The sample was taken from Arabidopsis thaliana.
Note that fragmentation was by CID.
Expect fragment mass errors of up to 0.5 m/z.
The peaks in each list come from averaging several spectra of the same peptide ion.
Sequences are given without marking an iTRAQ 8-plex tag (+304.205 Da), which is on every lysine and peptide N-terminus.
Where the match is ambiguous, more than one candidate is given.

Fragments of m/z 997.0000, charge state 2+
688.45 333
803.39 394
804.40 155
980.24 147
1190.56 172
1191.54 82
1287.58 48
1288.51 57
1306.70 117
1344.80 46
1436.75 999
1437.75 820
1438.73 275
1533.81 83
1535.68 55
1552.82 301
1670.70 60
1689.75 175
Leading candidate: HN(deam)GNISFDDVTEIAR
Estimated confidence: tentative
Alternative assignments: -
Ions assigned:
1436.75 y13
1437.75 y13+i
803.39 y7
688.45 y6
1190.56 b8
804.40 y7+i
1533.81 y14-H2O
1191.54 b8+i
1288.51 b9-NH3
1287.58 b9-H2O